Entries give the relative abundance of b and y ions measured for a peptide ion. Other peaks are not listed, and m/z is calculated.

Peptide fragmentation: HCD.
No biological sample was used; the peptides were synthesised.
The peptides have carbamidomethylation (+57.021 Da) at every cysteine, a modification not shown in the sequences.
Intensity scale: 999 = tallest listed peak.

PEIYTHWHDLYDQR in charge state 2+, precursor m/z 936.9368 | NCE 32
175.119 90 y1
227.103 460 b2
303.178 999 y2
340.187 240 b3
418.204 50 y3
503.250 60 b4
566.762 20 y8++
581.268 50 y4
604.298 40 b5
635.292 60 y9++
685.815 50 y10++
694.352 230 y5
741.357 120 b6
767.347 50 y11++
809.379 130 y6
823.889 80 y12++
888.410 20 y13++
927.436 70 b7
946.438 310 y7
1064.495 30 b8
1132.517 280 y8
1179.522 60 b9
1269.576 170 y9
1292.606 20 b10
1370.624 110 y10
1455.669 10 b11
1533.687 50 y11
1570.696 80 b12

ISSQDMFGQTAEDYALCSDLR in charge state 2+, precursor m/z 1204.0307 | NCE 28
175.119 200 y1
201.123 90 b2
288.203 569 y2
403.230 120 y3
416.214 80 b4
490.262 440 y4
531.241 300 b5
650.293 999 y5
662.281 190 b6
763.377 709 y6
809.350 270 b7
834.414 709 y7
866.371 70 b8
994.430 190 b9
996.427 30 y17++
997.477 509 y8
1095.478 230 b10
1103.973 60 y19++
1112.504 500 y9
1147.489 20 y20++
1166.515 60 b11
1241.547 549 y10
1295.557 80 b12
1312.584 609 y11
1410.584 30 b13
1413.631 669 y12
1541.690 130 y13
1598.712 509 y14
1745.780 120 y15

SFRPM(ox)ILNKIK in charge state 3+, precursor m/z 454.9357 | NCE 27
147.113 200 y1
196.108 50 b3++
235.108 90 b2
244.634 50 b4++
251.671 30 y4++
260.197 120 y2
308.213 100 y5++
318.152 579 b5++
364.755 20 y6++
374.694 150 b6++
388.292 90 y3
391.209 260 b3
431.236 60 b7++
486.799 220 y8++
488.262 30 b4
502.335 789 y4
552.305 20 b9++
564.850 999 y9++
608.847 120 b10++
615.419 569 y5
635.297 539 b5
638.384 589 y10++
728.503 150 y6
748.381 410 b6
861.465 60 b7
972.591 10 y8
975.508 50 b8
1103.603 20 b9

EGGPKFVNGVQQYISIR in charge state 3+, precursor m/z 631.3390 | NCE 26
175.119 90 y1
288.203 60 y2
326.195 20 y5++
375.235 450 y3
390.224 20 y6++
415.214 30 b8++
443.725 210 b9++
454.253 140 y7++
469.241 20 b5
488.319 509 y4
493.259 50 b10++
503.788 10 y8++
557.288 90 b11++
589.320 10 y10++
616.309 50 b6
621.317 160 b12++
651.382 699 y5
702.849 110 b13++
712.388 30 y12++
715.377 120 b7
776.436 90 y13++
779.441 779 y6
824.962 270 y14++
829.420 80 b8
853.473 20 y15++
886.442 729 b9
907.500 999 y7
985.510 380 b10
1063.589 10 y9
1113.569 80 b11
1241.627 20 b12

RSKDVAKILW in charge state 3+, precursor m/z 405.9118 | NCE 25
205.097 599 y1
244.135 310 b4++
293.669 170 b5++
318.181 90 y2
365.237 20 y6++
372.235 140 b3
393.235 230 b7++
449.777 749 b8++
487.262 190 b4
506.319 999 b9++
559.360 90 y4
586.331 20 b5
630.397 330 y5
657.368 70 b6
729.466 60 y6
785.463 90 b7
844.493 30 y7
898.547 50 b8

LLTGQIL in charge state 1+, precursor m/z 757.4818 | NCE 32
132.102 123 y1
227.175 701 b2
245.186 210 y2
328.223 298 b3
385.245 105 b4
513.303 999 b5
531.314 123 y5
626.387 350 b6

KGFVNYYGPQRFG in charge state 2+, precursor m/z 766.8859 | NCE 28
186.124 150 b2
223.108 80 y2
333.192 190 b3
379.209 110 y3
432.261 440 b4
507.267 20 y4
546.303 120 b5
604.320 310 y5
655.836 280 b11++
661.342 999 y6
702.838 40 y12++
709.367 230 b6
729.370 190 b12++
824.405 939 y7
872.430 250 b7
929.452 90 b8
987.468 529 y8
1101.511 929 y9
1154.563 50 b10
1200.580 350 y10
1347.648 110 y11
1404.670 320 y12

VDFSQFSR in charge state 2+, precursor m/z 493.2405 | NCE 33
175.119 260 y1
215.103 340 b2
262.151 130 y2
362.171 30 b3
409.219 240 y3
537.278 370 y4
624.310 829 y5
771.378 999 y6
886.405 819 y7

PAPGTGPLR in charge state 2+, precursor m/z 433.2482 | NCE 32
169.097 250 b2
175.119 170 y1
349.203 529 y7++
384.722 30 y8++
385.256 50 y3
424.219 30 b5
442.277 150 y4
543.325 210 y5
600.346 649 y6
697.399 999 y7
768.436 150 y8

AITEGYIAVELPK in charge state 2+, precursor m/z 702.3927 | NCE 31
147.113 80 y1
185.128 659 b2
244.166 619 y2
286.176 250 b3
357.250 220 y3
385.245 20 y7++
415.219 40 b4
472.240 60 b5
486.292 210 y4
585.361 230 y5
610.332 30 y11++
635.304 110 b6
656.398 629 y6
748.388 10 b7
769.482 589 y7
819.425 20 b8
932.545 240 y8
989.567 999 y9
1047.536 20 b10
1118.609 350 y10
1219.657 649 y11

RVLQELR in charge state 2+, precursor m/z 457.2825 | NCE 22
175.119 150 y1
288.203 999 y2
313.685 10 b5++
369.261 20 b3
497.319 30 b4
626.362 829 b5
658.388 20 y5
739.446 120 b6
757.457 60 y6

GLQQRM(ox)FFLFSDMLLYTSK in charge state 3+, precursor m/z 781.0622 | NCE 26
147.113 70 y1
171.113 50 b2
234.145 140 y2
299.171 60 b3
335.193 270 y3
439.221 130 b7++
498.256 480 y4
512.755 749 b8++
569.297 599 b9++
602.800 130 y10++
611.340 440 y5
642.832 240 b10++
686.348 110 b11++
724.424 350 y6
730.366 110 b6
743.861 270 b12++
809.381 120 b13++
855.464 250 y7
865.923 120 b14++
877.435 190 b7
922.465 60 b15++
957.978 30 y15++
970.491 460 y8
1022.008 80 y16++
1024.503 390 b8
1057.523 999 y9
1086.037 80 y17++
1137.587 400 b9
1204.592 839 y10
1284.656 20 b10
1317.676 330 y11
1464.744 40 y12

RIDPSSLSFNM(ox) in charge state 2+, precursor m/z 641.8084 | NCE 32
166.053 919 y1
280.096 809 y2
385.219 999 b3
427.165 150 y3
428.730 70 b8++
482.272 60 b4
514.197 70 y4
569.304 140 b5
656.336 330 b6
769.420 460 b7
856.452 759 b8
1003.521 400 b9
1117.564 340 b10

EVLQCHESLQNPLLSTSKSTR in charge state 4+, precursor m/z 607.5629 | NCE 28
175.119 70 y1
229.118 193 b2
363.199 70 y3
363.880 210 y10+++
383.706 53 y7++
401.895 18 y11+++
440.248 158 y8++
491.294 18 y4
496.790 105 y9++
545.317 999 y10++
578.326 105 y5
599.987 70 y16+++
602.338 736 y11++
653.330 491 y17+++
666.367 210 y12++
679.373 123 y6
696.016 245 y18+++
733.711 771 y19+++
766.405 543 y7
766.734 35 y20+++
830.947 88 y15++
879.489 298 y8
899.476 35 y16++
992.573 35 y9
1089.626 88 y10